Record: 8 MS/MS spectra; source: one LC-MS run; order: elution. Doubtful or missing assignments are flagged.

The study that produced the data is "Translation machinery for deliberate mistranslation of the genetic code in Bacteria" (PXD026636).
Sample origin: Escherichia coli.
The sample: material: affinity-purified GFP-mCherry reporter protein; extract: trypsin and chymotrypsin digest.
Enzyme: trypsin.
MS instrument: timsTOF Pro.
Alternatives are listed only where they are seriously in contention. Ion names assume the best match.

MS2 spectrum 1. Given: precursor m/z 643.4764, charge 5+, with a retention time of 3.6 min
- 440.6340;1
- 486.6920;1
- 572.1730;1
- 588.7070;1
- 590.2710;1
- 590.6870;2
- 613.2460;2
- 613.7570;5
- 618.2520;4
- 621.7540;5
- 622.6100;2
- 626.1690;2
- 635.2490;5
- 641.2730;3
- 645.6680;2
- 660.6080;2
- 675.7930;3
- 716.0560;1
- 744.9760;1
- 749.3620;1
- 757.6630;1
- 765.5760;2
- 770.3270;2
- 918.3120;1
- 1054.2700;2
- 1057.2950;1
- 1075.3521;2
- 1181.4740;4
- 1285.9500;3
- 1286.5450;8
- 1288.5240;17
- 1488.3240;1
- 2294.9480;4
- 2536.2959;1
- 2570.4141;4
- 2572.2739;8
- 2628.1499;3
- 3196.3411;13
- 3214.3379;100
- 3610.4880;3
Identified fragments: no assignments
Peptide candidates: no peptide assigned

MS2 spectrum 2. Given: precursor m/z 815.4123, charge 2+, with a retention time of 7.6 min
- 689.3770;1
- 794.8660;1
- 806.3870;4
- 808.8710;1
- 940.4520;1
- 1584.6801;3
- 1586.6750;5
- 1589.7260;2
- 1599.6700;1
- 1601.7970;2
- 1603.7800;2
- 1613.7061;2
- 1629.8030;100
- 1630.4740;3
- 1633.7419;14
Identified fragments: no assignments
Peptide candidates: not identified

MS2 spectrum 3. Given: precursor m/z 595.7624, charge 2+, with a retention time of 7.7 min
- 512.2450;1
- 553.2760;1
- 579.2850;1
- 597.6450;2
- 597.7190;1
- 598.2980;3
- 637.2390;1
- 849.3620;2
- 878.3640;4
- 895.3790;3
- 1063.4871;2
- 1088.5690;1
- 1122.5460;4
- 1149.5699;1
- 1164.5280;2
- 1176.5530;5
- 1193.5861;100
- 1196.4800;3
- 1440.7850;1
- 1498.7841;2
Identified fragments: no assignments
Peptide candidates: not identified

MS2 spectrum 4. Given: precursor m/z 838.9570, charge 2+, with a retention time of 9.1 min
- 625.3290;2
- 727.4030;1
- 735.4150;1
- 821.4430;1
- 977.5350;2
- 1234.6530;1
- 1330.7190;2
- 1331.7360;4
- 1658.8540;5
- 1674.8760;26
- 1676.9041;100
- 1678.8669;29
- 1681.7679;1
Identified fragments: y6 = 735.42; y11 = 1330.72; parent = 1676.90
Peptide candidates:
* AAGFPEKQIYQVPTK - uncertain

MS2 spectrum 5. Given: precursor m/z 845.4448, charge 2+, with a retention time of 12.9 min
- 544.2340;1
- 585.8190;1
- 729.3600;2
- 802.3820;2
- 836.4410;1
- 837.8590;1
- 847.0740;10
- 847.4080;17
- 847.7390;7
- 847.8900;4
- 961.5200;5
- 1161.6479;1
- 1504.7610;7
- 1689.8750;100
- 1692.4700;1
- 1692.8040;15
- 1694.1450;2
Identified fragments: b7 = 729.36; parent-H2O^2 = 836.44; y9 = 961.52; y11 = 1161.65; y14 = 1504.76; parent = 1689.88
Peptide candidates:
* GKPMDTVPLVMMAATK - uncertain

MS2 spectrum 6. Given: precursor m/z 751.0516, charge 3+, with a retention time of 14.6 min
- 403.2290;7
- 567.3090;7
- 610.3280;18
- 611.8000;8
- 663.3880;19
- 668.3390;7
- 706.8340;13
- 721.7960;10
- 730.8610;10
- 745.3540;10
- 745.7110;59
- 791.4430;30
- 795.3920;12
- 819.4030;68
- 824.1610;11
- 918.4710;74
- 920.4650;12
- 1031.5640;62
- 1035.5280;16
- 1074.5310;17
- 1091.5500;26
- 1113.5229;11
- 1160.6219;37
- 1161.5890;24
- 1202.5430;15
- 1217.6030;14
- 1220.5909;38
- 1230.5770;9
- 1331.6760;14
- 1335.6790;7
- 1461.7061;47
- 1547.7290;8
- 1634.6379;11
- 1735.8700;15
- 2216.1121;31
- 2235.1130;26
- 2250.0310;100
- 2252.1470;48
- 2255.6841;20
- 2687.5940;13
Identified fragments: b15-NH3^2 = 706.83; y17^2 = 918.47; b13 = 1217.60; y13 = 1461.71
Peptide candidates:
* LGGTSGFIGRVGDDPFGALMQR - uncertain
* YDMAVPLNLSERSARQSTGR - outside chance

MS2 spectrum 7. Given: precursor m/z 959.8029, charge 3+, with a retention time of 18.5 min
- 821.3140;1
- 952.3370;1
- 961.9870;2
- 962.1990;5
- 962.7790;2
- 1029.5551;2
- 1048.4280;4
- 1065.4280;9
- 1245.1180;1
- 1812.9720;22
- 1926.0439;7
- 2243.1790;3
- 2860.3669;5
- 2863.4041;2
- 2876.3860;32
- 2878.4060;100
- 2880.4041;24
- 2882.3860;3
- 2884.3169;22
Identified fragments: b6 = 821.31; b7 = 952.34; b8-NH3 = 1048.43; b8 = 1065.43; y17 = 1812.97; y18 = 1926.04; y20 = 2243.18
Peptide candidates:
* ENFDEWMIPVYAPAPFIPVRGEGSR - uncertain

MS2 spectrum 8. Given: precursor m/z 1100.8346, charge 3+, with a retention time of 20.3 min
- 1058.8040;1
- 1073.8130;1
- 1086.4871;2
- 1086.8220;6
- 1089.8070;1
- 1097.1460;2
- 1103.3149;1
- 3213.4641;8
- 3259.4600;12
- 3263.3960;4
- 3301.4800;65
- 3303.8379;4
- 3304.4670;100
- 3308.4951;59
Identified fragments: no assignments
Peptide candidates: none found